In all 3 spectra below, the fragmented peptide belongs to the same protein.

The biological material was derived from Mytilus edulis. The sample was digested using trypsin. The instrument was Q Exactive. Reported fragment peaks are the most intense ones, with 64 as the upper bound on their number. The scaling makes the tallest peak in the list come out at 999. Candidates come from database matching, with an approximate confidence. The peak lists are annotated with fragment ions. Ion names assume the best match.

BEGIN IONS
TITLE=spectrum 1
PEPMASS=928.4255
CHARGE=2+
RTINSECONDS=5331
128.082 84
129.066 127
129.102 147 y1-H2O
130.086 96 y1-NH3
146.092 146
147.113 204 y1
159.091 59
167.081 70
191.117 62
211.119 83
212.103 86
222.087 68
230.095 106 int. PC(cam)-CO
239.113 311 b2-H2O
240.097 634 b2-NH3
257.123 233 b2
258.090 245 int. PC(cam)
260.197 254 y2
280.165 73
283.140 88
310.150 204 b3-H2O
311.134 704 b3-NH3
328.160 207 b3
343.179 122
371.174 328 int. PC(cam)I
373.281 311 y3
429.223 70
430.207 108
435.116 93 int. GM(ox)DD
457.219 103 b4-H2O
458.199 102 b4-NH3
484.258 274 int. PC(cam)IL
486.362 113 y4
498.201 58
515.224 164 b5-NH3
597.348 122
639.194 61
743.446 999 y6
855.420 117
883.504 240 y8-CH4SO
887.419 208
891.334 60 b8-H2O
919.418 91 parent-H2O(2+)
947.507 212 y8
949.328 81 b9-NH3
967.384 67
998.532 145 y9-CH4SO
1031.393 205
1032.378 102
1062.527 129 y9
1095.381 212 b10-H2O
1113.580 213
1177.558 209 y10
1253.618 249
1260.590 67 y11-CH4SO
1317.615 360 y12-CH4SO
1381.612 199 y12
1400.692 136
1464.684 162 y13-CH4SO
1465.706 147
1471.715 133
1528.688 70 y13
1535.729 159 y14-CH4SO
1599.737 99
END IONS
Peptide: QQAFGM(ox)DDGM(ox)PC(cam)ILLK - 99%

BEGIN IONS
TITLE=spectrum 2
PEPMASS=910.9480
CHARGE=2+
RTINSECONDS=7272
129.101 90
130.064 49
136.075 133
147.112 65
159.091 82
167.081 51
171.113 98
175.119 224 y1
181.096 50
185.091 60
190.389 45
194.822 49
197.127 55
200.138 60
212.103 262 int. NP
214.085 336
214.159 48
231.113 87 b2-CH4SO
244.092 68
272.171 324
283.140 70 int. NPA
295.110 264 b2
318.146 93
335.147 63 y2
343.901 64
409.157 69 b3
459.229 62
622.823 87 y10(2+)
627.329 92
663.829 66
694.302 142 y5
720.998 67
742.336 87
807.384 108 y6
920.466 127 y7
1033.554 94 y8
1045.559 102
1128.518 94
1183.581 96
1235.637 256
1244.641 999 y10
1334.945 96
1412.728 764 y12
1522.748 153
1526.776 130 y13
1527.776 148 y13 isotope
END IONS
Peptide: FM(ox)NPAPNILIMVEC(cam)R - 99%

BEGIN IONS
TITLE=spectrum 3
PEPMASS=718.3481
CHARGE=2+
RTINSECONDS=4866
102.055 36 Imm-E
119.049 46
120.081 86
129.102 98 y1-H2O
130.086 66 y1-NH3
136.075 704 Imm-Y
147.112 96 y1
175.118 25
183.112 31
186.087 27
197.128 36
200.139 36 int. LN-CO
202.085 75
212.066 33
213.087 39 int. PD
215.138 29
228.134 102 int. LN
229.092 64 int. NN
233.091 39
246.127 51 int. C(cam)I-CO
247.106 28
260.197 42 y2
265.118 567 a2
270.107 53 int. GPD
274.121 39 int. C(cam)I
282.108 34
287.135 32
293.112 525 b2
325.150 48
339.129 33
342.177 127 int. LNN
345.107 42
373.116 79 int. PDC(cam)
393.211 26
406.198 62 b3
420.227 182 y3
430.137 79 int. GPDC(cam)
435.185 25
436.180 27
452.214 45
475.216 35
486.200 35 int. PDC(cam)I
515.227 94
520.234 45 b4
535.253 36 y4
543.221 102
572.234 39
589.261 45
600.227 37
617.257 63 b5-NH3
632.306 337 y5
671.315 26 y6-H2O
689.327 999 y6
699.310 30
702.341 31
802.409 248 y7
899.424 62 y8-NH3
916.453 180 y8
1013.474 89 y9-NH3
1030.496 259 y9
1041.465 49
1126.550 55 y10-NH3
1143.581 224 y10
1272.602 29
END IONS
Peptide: YELNNLGPDC(cam)IK - 99%

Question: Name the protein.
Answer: ATP1B (MEDL_16794, A0A8S3R2X9).

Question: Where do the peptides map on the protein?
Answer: YELNNLGPDCIK (168-179), QQAFGMDDGMPCILLK (180-195), FMNPAPNILIMVECR (274-288).

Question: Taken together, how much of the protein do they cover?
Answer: The peptides include 43 of the 312 residues of the protein (14%).